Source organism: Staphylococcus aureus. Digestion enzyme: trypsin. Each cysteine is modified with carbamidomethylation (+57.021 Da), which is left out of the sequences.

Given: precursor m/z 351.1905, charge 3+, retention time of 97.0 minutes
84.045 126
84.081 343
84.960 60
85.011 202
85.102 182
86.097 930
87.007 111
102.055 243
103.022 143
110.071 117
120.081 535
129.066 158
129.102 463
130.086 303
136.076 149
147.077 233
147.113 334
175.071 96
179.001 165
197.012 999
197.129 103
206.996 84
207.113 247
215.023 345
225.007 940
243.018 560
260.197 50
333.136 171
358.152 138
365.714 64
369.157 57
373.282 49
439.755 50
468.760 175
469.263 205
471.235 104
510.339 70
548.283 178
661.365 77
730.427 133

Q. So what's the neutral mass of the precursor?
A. It comes to 1050.550 Da, via (m/z − 1.00728) × 3.

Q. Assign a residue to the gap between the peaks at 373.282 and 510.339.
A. The spacing of 137.057 matches histidine (H), whose residue mass is 137.059.

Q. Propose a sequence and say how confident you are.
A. SSFGYHIIK
Chance of being right: 0.99

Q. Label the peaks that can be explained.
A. 84.081 [Imm-K-17], 86.097 [Imm-L/I], 110.071 [Imm-H], 120.081 [Imm-F], 129.102 [y1-18], 130.086 [y1-17], 136.076 [Imm-Y], 147.077 [a2], 147.113 [y1], 175.071 [b2], 260.197 [y2], 358.152 [GYH internal], 365.714 [y6^2+], 373.282 [y3], 471.235 [GYHI internal], 510.339 [y4], 730.427 [y6]

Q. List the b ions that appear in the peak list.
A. b2.

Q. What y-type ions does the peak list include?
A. y1, y2, y3, y4 and y6.